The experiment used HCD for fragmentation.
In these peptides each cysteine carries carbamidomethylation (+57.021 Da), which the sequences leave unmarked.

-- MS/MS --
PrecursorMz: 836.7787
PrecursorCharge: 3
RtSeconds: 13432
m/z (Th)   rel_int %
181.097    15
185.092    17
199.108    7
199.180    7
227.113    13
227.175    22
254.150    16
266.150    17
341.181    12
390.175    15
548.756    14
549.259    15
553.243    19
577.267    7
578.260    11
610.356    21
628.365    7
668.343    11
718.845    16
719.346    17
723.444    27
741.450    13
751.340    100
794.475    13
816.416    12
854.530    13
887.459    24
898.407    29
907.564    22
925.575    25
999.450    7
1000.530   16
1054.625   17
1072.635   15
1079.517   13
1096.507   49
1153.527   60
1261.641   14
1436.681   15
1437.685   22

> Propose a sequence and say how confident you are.
LGTLATALLAFPSVGPTFPTYYAH, 99%

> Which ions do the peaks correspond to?
751.340  y6
1153.527  y10
1096.507  y9
898.407  y7
723.444  b8-H2O
925.575  b10
227.175  int(LL)
1437.685  y13 isotope
907.564  b10-H2O
610.356  b7-H2O
553.243  y4
185.092  int(PS)
1054.625  b11-H2O
719.346  y13++ isotope
718.845  y13++
254.150  b3-H2O
1436.681  y13
549.259  y9++ isotope
390.175  y3
1072.635  b11
181.097  int(PT-H2O)
548.756  y9++
741.450  b8
854.530  b9
227.113  y2
341.181  int(PSVG)
628.365  b7
199.108  int(PT)
199.180  int(LL-CO)
999.450  y8
577.267  y10++

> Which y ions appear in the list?
y2, y3, y4, y6, y7, y8, y9, y10 and y13.